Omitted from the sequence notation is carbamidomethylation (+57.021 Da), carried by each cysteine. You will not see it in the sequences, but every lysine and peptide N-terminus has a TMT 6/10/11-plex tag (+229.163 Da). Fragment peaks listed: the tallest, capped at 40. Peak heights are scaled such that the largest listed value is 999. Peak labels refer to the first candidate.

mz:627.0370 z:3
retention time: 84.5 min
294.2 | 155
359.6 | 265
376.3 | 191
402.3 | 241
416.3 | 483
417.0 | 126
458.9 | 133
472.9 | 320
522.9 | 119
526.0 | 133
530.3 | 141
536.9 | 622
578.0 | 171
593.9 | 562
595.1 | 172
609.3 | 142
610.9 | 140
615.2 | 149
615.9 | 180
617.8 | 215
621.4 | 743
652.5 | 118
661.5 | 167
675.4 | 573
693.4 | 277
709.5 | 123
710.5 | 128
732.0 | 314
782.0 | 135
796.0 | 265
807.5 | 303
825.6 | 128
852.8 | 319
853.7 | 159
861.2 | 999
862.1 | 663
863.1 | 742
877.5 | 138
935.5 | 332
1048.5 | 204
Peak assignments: 294.2: b1^2+; 359.6: b2^2+; 416.3: b3^2+; 472.9: b4^2+; 530.3: y4; 536.9: b5^2+; 593.9: b6^2+; 621.4: parent-H2O^3+; 675.4: b7^2+; 693.4: y5; 732.0: b8^2+; 796.0: b9^2+; 807.5: y6; 852.8: b10^2+; 935.5: y7; 1048.5: y8
Peptide candidates:
#1 KMLLQNYLQNR [99%]
Modified residues: only the fixed ones
Mass error: -1.2 ppm
Matched intensity: 51%
Bond coverage: 10 of 10
Neutral mass: 1878.089 Da
Residues whose order the peaks leave open: none

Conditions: Sample origin: Homo sapiens. Protease: trypsin. Spectra were recorded on Orbitrap Fusion Lumos using CID fragmentation. MS2 resolution: low (0.5 m/z tolerance).